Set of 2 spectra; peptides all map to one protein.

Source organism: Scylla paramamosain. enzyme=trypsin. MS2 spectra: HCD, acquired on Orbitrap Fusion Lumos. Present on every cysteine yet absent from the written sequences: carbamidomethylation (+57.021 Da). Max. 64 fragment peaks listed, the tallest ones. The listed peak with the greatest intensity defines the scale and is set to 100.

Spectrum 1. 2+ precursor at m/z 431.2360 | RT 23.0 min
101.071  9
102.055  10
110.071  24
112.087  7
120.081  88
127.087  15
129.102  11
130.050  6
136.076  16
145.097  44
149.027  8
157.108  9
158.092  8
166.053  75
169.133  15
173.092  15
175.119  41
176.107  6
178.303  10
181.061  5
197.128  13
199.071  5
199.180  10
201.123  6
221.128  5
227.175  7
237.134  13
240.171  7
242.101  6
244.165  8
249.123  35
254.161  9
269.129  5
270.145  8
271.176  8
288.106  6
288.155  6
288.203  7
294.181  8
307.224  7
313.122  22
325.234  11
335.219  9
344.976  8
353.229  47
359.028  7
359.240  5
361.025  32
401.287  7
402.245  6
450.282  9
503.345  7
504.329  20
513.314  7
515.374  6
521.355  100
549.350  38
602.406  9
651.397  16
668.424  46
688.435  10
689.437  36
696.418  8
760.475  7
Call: RPVPVFM(ox)
Posterior probability: 98%
Peak identities:
y1: 166.053
y2: 313.122
b2: 254.161
b3: 353.229
b4: 450.282
b5: 549.350
b6: 696.418
y1-CH4SO: 102.055
y2-CH4SO: 249.123
b2-NH3: 237.134
b3-H2O: 335.219
a3: 325.234
a5: 521.355
a6: 668.424
int PVP: 294.181
imm. R-NH3: 112.087
imm. F: 120.081

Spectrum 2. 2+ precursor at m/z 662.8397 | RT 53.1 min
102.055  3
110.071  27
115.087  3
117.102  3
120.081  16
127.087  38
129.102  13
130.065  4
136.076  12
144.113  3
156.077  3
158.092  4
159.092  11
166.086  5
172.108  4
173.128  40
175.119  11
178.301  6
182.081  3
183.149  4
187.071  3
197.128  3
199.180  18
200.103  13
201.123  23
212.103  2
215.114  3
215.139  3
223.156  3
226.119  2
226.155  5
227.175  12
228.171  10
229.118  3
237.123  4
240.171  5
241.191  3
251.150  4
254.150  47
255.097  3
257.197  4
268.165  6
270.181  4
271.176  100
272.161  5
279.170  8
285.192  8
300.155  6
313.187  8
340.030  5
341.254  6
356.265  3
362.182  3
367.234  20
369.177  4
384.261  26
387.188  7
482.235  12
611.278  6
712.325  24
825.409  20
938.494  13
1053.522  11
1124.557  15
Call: SLADLLTESYGR
Posterior probability: 99%
Peak identities:
y1: 175.119
y4: 482.235
y5: 611.278
y6: 712.325
y7: 825.409
y8: 938.494
y9: 1053.522
y10: 1124.557
b2: 201.123
b3: 272.161
b4: 387.188
y1-NH3: 158.092
y2-NH3: 215.114
b3-H2O: 254.150
b4-H2O: 369.177
a2: 173.128
int LAD: 300.155
imm. E: 102.055
imm. Y: 136.076

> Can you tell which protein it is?
Transferrin-like domain-containing protein (O3P69_000894, A0AAW0UVA1).

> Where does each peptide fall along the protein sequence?
RPVPVFM (320-326), SLADLLTESYGR (1152-1163).

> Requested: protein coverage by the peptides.
1% coverage, from 19 of 1377 residues.